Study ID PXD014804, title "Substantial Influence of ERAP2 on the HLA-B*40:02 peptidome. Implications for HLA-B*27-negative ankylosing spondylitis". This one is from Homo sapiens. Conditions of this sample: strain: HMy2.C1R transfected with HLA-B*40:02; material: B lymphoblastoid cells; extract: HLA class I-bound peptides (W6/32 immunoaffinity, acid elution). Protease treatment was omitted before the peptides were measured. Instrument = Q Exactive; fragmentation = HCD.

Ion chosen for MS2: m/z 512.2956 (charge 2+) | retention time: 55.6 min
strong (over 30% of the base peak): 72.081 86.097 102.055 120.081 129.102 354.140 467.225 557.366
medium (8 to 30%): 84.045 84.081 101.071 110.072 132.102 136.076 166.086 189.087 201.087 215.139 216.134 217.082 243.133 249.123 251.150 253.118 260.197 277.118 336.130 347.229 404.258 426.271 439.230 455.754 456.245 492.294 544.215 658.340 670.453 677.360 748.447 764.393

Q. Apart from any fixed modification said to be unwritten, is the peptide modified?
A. No, none.

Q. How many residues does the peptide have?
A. Number of residues: 9.

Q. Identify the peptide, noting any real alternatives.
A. SEHLPLSKL (0.99)

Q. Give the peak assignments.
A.
84.045 imm. E-H2O
84.081 imm. K-NH3
86.097 imm. L/I
102.055 imm. E
110.072 imm. H
132.102 y1
189.087 a2
216.134 SK internal
217.082 b2
251.150 HL internal
260.197 y2
336.130 b3-H2O
347.229 y3
354.140 b3
404.258 y7²⁺
426.271 PLSK internal
439.230 a4
467.225 b4
557.366 y5
670.453 y6
677.360 b6
764.393 b7

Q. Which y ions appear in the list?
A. y1, y2, y3, y5, y6 and y7.

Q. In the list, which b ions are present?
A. b2, b3, b4, b6 and b7.

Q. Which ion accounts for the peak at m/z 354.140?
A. The peak at m/z 354.140 is b3: the first 3 residues (SEH), charge 1+.